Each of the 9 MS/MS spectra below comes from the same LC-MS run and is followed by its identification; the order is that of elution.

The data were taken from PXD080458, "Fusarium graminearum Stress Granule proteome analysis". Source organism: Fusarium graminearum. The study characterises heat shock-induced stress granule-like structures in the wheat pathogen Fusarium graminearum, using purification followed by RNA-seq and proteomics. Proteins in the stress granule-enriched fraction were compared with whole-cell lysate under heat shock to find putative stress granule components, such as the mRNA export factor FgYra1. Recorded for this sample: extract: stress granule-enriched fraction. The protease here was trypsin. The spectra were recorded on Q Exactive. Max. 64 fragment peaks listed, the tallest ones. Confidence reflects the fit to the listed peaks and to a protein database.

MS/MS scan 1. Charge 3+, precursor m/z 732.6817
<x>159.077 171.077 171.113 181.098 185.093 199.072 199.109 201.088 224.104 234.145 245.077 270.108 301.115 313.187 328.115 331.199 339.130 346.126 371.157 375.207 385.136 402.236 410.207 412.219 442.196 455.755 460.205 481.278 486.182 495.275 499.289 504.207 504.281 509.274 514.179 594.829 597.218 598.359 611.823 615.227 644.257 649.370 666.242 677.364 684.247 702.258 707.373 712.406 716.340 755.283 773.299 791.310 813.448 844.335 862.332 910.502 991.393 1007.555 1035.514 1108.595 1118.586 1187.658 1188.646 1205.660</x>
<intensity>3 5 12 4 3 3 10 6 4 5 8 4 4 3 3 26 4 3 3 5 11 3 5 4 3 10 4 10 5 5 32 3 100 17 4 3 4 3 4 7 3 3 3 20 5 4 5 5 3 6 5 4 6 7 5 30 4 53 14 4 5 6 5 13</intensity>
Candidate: ESADETSAAEPTPPTNVPAPSK
Confidence: very high
Chemical formula: C92H146N24O38
Explained intensity: 78%
Cleavages seen: 12 of 21
Measured neutral mass: 2195.023 Da
Assignments:
| m/z | ion |
|---|---|
| 159.077 | internal-SA |
| 171.113 | internal-PT-CO |
| 181.098 | internal-PT-H2O |
| 185.093 | internal-PS |
| 199.072 | b2-H2O |
| 199.109 | internal-PT |
| 201.088 | internal-AE |
| 234.145 | y2 |
| 245.077 | internal-DE |
| 270.108 | b3-H2O |
| 313.187 | y3-H2O |
| 328.115 | internal-DET-H2O |
| 331.199 | y3 |
| 346.126 | internal-DET |
| 385.136 | b4-H2O |
| 402.236 | y4 |
| 410.207 | internal-PPTN |
| 412.219 | internal-PTNV |
| 455.755 | y9²⁺ |
| 481.278 | y5-H2O |
| 495.275 | y10-H2O²⁺ |
| 499.289 | y5 |
| 504.281 | y10²⁺ |
| 509.274 | internal-PPTNV |
| 514.179 | b5-H2O |
| 598.359 | y6 |
| 615.227 | b6-H2O |
| 702.258 | b7-H2O |
| 712.406 | y7 |
| 773.299 | b8-H2O |
| 791.310 | b8 |
| 813.448 | y8 |
| 844.335 | b9-H2O |
| 910.502 | y9 |
| 991.393 | b10 |
| 1007.555 | y10 |
| 1108.595 | y11 |
| 1187.658 | y12-H2O |
| 1205.660 | y12 |

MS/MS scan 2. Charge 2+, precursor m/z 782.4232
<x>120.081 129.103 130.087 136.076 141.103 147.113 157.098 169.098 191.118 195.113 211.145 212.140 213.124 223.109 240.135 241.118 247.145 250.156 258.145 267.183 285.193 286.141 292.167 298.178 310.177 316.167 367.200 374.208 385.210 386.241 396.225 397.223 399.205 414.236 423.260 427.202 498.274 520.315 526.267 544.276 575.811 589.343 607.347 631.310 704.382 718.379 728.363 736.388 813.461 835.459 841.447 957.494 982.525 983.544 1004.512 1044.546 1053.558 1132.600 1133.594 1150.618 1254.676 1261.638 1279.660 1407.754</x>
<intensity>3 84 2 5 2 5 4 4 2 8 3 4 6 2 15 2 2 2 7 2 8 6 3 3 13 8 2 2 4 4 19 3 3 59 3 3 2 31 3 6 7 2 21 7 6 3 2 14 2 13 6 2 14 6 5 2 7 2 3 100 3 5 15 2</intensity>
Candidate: GVKEPAFVESPLYK
Confidence: very high
Chemical formula: C74H114N16O21
Explained intensity: 87%
Cleavages seen: 12 of 13
Protein match: Malate dehydrogenase (FUG_LOCUS477691, A0A2H3HBP4)
Protein positions: 264-277
Measured neutral mass: 1562.832 Da
Assignments:
| m/z | ion |
|---|---|
| 120.081 | imm. F |
| 129.103 | a2 |
| 130.087 | y1-NH3 |
| 136.076 | imm. Y |
| 141.103 | internal-PA-CO |
| 147.113 | y1 |
| 157.098 | b2 |
| 169.098 | internal-PA |
| 211.145 | internal-PL |
| 240.135 | internal-KE-H2O |
| 247.145 | internal-FV |
| 258.145 | internal-KE |
| 267.183 | b3-H2O |
| 285.193 | b3 |
| 292.167 | y2-H2O |
| 298.178 | internal-SPL |
| 310.177 | y2 |
| 316.167 | internal-PAF |
| 374.208 | internal-PLY |
| 386.241 | a4 |
| 396.225 | b4-H2O |
| 414.236 | b4 |
| 423.260 | y3 |
| 520.315 | y4 |
| 544.276 | internal-PAFVE |
| 575.811 | y10²⁺ |
| 607.347 | y5 |
| 631.310 | internal-PAFVES |
| 704.382 | y12²⁺ |
| 718.379 | y6-H2O |
| 736.388 | y6 |
| 835.459 | y7 |
| 982.525 | y8 |
| 1044.546 | b10 |
| 1053.558 | y9 |
| 1132.600 | y10-H2O |
| 1133.594 | y10-NH3 |
| 1150.618 | y10 |
| 1254.676 | b12 |
| 1261.638 | y11-H2O |
| 1279.660 | y11 |
| 1407.754 | y12 |

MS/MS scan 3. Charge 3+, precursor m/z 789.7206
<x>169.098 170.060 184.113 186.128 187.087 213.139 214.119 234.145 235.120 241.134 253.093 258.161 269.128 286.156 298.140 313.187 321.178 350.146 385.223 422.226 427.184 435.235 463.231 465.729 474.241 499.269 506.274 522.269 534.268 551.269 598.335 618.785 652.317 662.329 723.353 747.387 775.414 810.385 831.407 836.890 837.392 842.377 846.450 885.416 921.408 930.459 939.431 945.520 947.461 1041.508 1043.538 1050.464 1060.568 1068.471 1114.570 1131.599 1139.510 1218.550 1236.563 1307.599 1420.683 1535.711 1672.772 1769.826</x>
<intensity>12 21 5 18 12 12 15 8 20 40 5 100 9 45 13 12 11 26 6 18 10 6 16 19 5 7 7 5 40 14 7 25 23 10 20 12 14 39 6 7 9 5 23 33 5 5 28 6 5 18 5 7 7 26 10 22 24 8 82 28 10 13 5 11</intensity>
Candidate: WVVNVPHDIAPAEESATETSSK
Confidence: very high
Chemical formula: C103H159N27O37
Explained intensity: 80%
Cleavages seen: 19 of 21
Measured neutral mass: 2366.140 Da
Assignments:
| m/z | ion |
|---|---|
| 169.098 | internal-AP |
| 214.119 | internal-VN |
| 234.145 | y2 |
| 235.120 | internal-PH |
| 253.093 | internal-HD |
| 258.161 | a2 |
| 286.156 | b2 |
| 298.140 | internal-PAE |
| 313.187 | internal-VVN |
| 321.178 | y3 |
| 350.146 | internal-PHD |
| 385.223 | b3 |
| 422.226 | y4 |
| 427.184 | internal-PAEE |
| 463.231 | internal-PHDI |
| 465.729 | b8-NH3²⁺ |
| 474.241 | b8²⁺ |
| 499.269 | b4 |
| 522.269 | b9-NH3²⁺ |
| 534.268 | internal-PHDIA |
| 551.269 | y5 |
| 598.335 | b5 |
| 618.785 | y12²⁺ |
| 652.317 | y6 |
| 723.353 | y7 |
| 810.385 | y8 |
| 836.890 | y16²⁺ |
| 837.392 | y16²⁺ iso1 |
| 885.416 | y17²⁺ |
| 939.431 | y9 |
| 1041.508 | y20²⁺ |
| 1043.538 | b9-NH3 |
| 1050.464 | y10-H2O |
| 1060.568 | b9 |
| 1068.471 | y10 |
| 1114.570 | b10-NH3 |
| 1131.599 | b10 |
| 1139.510 | y11 |
| 1218.550 | y12-H2O |
| 1236.563 | y12 |
| 1307.599 | y13 |
| 1420.683 | y14 |
| 1535.711 | y15 |
| 1672.772 | y16 |
| 1769.826 | y17 |

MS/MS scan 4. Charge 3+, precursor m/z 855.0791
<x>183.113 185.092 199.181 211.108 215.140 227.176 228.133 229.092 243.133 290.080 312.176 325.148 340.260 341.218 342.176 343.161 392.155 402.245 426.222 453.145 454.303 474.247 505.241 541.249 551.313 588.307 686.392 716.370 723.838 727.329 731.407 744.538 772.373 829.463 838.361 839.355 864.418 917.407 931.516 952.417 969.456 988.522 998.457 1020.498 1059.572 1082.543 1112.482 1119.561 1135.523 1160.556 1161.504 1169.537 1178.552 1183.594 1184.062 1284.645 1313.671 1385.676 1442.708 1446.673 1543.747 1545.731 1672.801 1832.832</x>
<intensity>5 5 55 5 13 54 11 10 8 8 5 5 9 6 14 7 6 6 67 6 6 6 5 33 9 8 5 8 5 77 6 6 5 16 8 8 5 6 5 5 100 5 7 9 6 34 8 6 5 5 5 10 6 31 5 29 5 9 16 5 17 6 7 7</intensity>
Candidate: ILLNNYC(cam)ETGTTTLIEWDGGHR
Confidence: very high
Chemical formula: C111H171N31O37S
Explained intensity: 81%
Cleavages seen: 17 of 21
Protein match: Serine hydrolase domain-containing protein (FUG_LOCUS55100, A0A2H3G7Q3)
Protein positions: 216-237
Measured neutral mass: 2562.215 Da
Assignments:
| m/z | ion |
|---|---|
| 199.181 | a2 |
| 215.140 | internal-TL |
| 227.176 | b2 |
| 228.133 | internal-LN |
| 229.092 | internal-NN |
| 243.133 | internal-IE |
| 290.080 | internal-C(cam)E |
| 312.176 | y2 |
| 340.260 | b3 |
| 341.218 | internal-LLN |
| 342.176 | internal-LNN |
| 392.155 | internal-NNY |
| 426.222 | y4 |
| 453.145 | internal-YC(cam)E |
| 454.303 | b4 |
| 505.241 | internal-LNNY |
| 541.249 | y5 |
| 551.313 | b5-NH3 |
| 727.329 | y6 |
| 731.407 | b6 |
| 772.373 | y14²⁺ |
| 838.361 | y7-H2O |
| 839.355 | y7-NH3 |
| 952.417 | y8-NH3 |
| 969.456 | y8 |
| 998.457 | y17²⁺ |
| 1020.498 | b8 |
| 1082.543 | y9 |
| 1112.482 | y19²⁺ |
| 1160.556 | b10-H2O |
| 1178.552 | b10 |
| 1183.594 | y10 |
| 1284.645 | y11 |
| 1385.676 | y12 |
| 1442.708 | y13 |
| 1543.747 | y14 |
| 1672.801 | y15 |
| 1832.832 | y16 |

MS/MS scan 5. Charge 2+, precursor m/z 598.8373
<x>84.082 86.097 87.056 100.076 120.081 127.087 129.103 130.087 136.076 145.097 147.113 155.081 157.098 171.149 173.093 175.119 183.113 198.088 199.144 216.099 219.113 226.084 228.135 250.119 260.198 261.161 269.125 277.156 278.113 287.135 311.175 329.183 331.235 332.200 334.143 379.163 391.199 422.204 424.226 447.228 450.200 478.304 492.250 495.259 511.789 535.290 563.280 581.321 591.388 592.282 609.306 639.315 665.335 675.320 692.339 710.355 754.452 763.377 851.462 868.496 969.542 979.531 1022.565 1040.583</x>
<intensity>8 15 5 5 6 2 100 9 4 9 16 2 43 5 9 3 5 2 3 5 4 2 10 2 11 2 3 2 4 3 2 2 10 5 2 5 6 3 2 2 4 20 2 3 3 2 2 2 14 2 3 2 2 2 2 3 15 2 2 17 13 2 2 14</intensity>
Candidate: GVATNYLFALK
Confidence: very high
Chemical formula: C57H89N13O15
Explained intensity: 88%
Cleavages seen: 9 of 10
Protein match: NADPH--cytochrome P450 reductase (cprA, A0A4U9EIA7)
Protein positions: 483-493
Measured neutral mass: 1195.660 Da
Assignments:
| m/z | ion |
|---|---|
| 84.082 | imm. K-NH3 |
| 86.097 | imm. L/I |
| 87.056 | imm. N |
| 120.081 | imm. F |
| 129.103 | a2 |
| 130.087 | y1-NH3 |
| 136.076 | imm. Y |
| 145.097 | internal-AT-CO |
| 147.113 | y1 |
| 155.081 | internal-AT-H2O |
| 157.098 | b2 |
| 173.093 | internal-AT |
| 198.088 | internal-TN-H2O |
| 216.099 | internal-TN |
| 219.113 | internal-FA |
| 228.135 | b3 |
| 250.119 | internal-NY-CO |
| 260.198 | y2 |
| 261.161 | internal-LF |
| 269.125 | internal-ATN-H2O |
| 277.156 | internal-YL |
| 278.113 | internal-NY |
| 287.135 | internal-ATN |
| 311.175 | b4-H2O |
| 329.183 | b4 |
| 331.235 | y3 |
| 332.200 | internal-LFA |
| 379.163 | internal-TNY |
| 391.199 | internal-NYL |
| 424.226 | internal-YLF |
| 450.200 | internal-ATNY |
| 478.304 | y4 |
| 492.250 | internal-TNYL |
| 495.259 | internal-YLFA |
| 511.789 | y9-H2O²⁺ |
| 591.388 | y5 |
| 754.452 | y6 |
| 851.462 | y7-NH3 |
| 868.496 | y7 |
| 969.542 | y8 |
| 1022.565 | y9-H2O |
| 1040.583 | y9 |

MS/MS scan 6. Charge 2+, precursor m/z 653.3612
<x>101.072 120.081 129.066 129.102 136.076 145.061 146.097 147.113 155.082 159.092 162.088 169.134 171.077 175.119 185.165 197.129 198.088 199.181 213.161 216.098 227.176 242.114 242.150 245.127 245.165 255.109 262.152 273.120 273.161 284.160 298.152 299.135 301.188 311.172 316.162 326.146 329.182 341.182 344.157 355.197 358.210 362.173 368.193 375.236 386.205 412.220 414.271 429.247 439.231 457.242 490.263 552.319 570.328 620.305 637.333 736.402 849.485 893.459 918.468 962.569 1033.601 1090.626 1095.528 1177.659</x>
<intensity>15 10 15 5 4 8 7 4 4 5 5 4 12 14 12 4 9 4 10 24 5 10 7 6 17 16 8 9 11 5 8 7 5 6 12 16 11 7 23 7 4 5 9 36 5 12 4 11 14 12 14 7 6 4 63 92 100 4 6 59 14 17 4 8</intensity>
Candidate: GASGALLVFDLSR
Confidence: very high
Chemical formula: C58H96N16O18
Explained intensity: 80%
Cleavages seen: 11 of 12
Protein match: GTP-binding protein rab2 (FUG_LOCUS289761, A0A2H3GEX9)
Protein positions: 117-129
Measured neutral mass: 1304.708 Da
Assignments:
| m/z | ion |
|---|---|
| 101.072 | a2 |
| 120.081 | imm. F |
| 129.066 | b2 |
| 145.061 | internal-SG |
| 175.119 | y1 |
| 185.165 | internal-LV-CO |
| 198.088 | b3-H2O |
| 199.181 | internal-LL-CO |
| 213.161 | internal-LV |
| 216.098 | b3 |
| 227.176 | internal-LL |
| 242.150 | internal-GAL |
| 245.127 | y2-NH3 |
| 255.109 | b4-H2O |
| 262.152 | y2 |
| 273.120 | b4 |
| 316.162 | a5 |
| 326.146 | b5-H2O |
| 329.182 | internal-SGAL |
| 344.157 | b5 |
| 358.210 | y3-NH3 |
| 362.173 | internal-VFD |
| 375.236 | y3 |
| 429.247 | a6 |
| 439.231 | b6-H2O |
| 457.242 | b6 |
| 490.263 | y4 |
| 552.319 | b7-H2O |
| 570.328 | b7 |
| 620.305 | y5-NH3 |
| 637.333 | y5 |
| 736.402 | y6 |
| 849.485 | y7 |
| 962.569 | y8 |
| 1033.601 | y9 |
| 1090.626 | y10 |
| 1177.659 | y11 |

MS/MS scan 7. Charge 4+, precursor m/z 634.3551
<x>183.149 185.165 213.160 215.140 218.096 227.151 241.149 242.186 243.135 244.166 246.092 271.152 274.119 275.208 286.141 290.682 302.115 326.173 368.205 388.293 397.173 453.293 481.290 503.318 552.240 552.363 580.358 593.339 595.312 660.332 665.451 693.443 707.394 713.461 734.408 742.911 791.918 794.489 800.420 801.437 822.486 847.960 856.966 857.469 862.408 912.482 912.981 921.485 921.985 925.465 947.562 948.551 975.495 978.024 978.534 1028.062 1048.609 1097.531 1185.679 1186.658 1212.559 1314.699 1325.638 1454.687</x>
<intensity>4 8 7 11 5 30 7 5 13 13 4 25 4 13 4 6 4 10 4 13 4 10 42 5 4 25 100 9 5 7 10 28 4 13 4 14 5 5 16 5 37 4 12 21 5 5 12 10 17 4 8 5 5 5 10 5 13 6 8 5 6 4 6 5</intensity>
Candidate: RNPIVIELDGLEHTFSPIDIKK
Confidence: very high
Chemical formula: C115H188N30O34
Explained intensity: 78%
Cleavages seen: 16 of 21
Protein match: Uncharacterized protein (FUG_LOCUS122077, A0A4U9F712)
Protein positions: 86-107
Measured neutral mass: 2533.391 Da
Assignments:
| m/z | ion |
|---|---|
| 185.165 | internal-IV-CO |
| 213.160 | internal-IV |
| 215.140 | internal-IE-CO |
| 241.149 | b4²⁺ |
| 242.186 | internal-IK |
| 243.135 | internal-IE |
| 271.152 | b2 |
| 275.208 | y2 |
| 286.141 | internal-LDG |
| 290.682 | b5²⁺ |
| 326.173 | internal-PID |
| 368.205 | b3 |
| 388.293 | y3 |
| 453.293 | a4 |
| 481.290 | b4 |
| 503.318 | y4 |
| 552.363 | a5 |
| 580.358 | b5 |
| 593.339 | y10²⁺ |
| 665.451 | a6 |
| 693.443 | b6 |
| 713.461 | y6 |
| 742.911 | y13²⁺ |
| 791.918 | y14-NH3²⁺ |
| 794.489 | a7 |
| 800.420 | y14²⁺ |
| 822.486 | b7 |
| 847.960 | y15-H2O²⁺ |
| 856.966 | y15²⁺ |
| 857.469 | y15²⁺ iso1 |
| 912.482 | y16-H2O²⁺ |
| 912.981 | y16-NH3²⁺ |
| 921.485 | y16²⁺ |
| 921.985 | y16²⁺ iso1 |
| 947.562 | y8 |
| 978.024 | y17²⁺ |
| 978.534 | y17²⁺ iso1 |
| 1048.609 | y9 |
| 1314.699 | y11 |

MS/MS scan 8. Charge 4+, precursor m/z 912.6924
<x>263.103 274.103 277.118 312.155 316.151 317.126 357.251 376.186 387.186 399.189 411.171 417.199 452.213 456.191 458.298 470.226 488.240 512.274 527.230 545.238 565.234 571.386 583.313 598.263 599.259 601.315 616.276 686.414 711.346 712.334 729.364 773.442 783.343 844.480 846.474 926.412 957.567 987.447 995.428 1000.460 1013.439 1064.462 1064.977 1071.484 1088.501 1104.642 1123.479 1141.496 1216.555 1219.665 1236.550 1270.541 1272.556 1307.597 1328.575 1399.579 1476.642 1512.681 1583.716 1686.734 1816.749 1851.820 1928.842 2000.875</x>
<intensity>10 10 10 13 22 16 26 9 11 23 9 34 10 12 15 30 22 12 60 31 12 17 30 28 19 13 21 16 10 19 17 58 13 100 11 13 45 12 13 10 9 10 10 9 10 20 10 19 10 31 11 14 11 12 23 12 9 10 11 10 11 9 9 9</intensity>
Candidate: EVMNAALEETQPHSQDAFETSLDFIASDITIPK
Confidence: very high
Chemical formula: C159H247N39O57S
Explained intensity: 66%
Cleavages seen: 17 of 32
Measured neutral mass: 3646.740 Da
Assignments:
| m/z | ion |
|---|---|
| 263.103 | internal-DF |
| 274.103 | internal-ASD |
| 277.118 | internal-FE |
| 316.151 | internal-SLD |
| 317.126 | internal-MNA |
| 357.251 | y3 |
| 376.186 | internal-LDF |
| 387.186 | internal-IASD |
| 417.199 | internal-TSLD |
| 456.191 | b4-H2O |
| 458.298 | y4 |
| 527.230 | b5-H2O |
| 545.238 | b5 |
| 565.234 | internal-PHSQD |
| 571.386 | y5 |
| 598.263 | b6-H2O |
| 599.259 | b6-NH3 |
| 616.276 | b6 |
| 686.414 | y6 |
| 711.346 | b7-H2O |
| 712.334 | b7-NH3 |
| 729.364 | b7 |
| 773.442 | y7 |
| 844.480 | y8 |
| 926.412 | b17²⁺ |
| 957.567 | y9 |
| 987.447 | b9 |
| 1064.462 | b19²⁺ |
| 1071.484 | b10-NH3 |
| 1088.501 | b10 |
| 1104.642 | y10 |
| 1216.555 | b11 |
| 1219.665 | y11 |
| 1272.556 | b23²⁺ |
| 1851.820 | b17 |

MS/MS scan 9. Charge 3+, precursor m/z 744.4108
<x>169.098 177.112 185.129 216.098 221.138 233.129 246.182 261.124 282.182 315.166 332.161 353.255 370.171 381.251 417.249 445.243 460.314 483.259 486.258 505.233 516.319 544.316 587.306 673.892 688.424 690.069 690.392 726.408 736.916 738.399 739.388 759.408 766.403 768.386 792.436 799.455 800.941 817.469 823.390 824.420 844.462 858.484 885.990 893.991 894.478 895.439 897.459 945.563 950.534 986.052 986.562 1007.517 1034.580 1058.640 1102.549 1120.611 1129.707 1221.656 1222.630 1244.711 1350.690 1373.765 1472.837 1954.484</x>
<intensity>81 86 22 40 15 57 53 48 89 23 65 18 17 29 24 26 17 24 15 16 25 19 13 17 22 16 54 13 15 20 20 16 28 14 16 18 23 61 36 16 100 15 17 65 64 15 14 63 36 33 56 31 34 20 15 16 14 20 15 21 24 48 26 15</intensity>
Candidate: YPALVSQVEDAIKEEVTIVK
Confidence: very high
Chemical formula: C101H167N23O33
Explained intensity: 68%
Cleavages seen: 16 of 19
Protein match: Translin (FUG_LOCUS34944, A0A2H3FFC1)
Protein positions: 59-78
Measured neutral mass: 2230.211 Da
Assignments:
| m/z | ion |
|---|---|
| 169.098 | internal-PA |
| 185.129 | internal-AL |
| 216.098 | internal-SQ |
| 233.129 | a2 |
| 246.182 | y2 |
| 261.124 | b2 |
| 282.182 | internal-PAL |
| 315.166 | internal-VSQ |
| 332.161 | b3 |
| 381.251 | internal-PALV |
| 417.249 | a4 |
| 445.243 | b4 |
| 460.314 | y4 |
| 486.258 | internal-KEEV |
| 516.319 | a5 |
| 544.316 | b5 |
| 688.424 | y6 |
| 736.916 | y13²⁺ |
| 738.399 | p-H2O³⁺ |
| 759.408 | b7 |
| 792.436 | y14-NH3²⁺ |
| 799.455 | y7-H2O |
| 800.941 | y14²⁺ |
| 817.469 | y7 |
| 844.462 | y15²⁺ |
| 858.484 | b8 |
| 893.991 | y16²⁺ |
| 945.563 | y8 |
| 950.534 | y17²⁺ |
| 986.052 | y18²⁺ |
| 986.562 | y18²⁺ iso1 |
| 1034.580 | y19²⁺ |
| 1058.640 | y9 |
| 1102.549 | b10 |
| 1244.711 | y11 |
| 1373.765 | y12 |
| 1472.837 | y13 |